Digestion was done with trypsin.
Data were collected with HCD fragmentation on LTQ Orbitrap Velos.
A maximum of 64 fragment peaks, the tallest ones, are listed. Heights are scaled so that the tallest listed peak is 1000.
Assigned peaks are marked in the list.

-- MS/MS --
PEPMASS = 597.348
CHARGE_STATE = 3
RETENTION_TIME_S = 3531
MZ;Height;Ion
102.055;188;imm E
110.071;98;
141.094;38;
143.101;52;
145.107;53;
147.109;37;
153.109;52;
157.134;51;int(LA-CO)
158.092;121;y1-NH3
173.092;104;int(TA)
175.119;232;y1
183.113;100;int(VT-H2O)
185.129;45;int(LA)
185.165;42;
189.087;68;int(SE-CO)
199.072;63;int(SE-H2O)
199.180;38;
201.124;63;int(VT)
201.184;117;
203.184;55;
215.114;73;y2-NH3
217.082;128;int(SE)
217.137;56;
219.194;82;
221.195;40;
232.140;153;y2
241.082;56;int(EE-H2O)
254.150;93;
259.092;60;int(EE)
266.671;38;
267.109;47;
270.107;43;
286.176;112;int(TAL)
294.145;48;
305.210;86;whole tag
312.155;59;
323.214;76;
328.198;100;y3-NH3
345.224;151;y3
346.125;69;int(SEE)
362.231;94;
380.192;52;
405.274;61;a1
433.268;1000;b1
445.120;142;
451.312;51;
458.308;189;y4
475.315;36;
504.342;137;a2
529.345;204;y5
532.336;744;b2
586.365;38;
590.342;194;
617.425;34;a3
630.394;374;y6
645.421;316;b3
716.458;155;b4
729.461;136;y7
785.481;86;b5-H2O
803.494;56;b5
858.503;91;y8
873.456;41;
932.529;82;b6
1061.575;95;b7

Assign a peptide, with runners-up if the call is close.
{"[iTRAQ8plex]-QVLASEEVTALLGR": "99%"}

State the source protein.
[histone H3]-trimethyl-L-lysine(4) demethylase (Kdm5c, A0ABK0LYB6, Rattus norvegicus), residues 1294 to 1307; the same sequence is also encoded elsewhere (other genes: 1).

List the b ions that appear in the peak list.
b1, b2, b3, b4, b5, b6 and b7.

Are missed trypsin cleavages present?
None were missed.

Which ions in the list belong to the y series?
y1, y2, y3, y4, y5, y6, y7 and y8.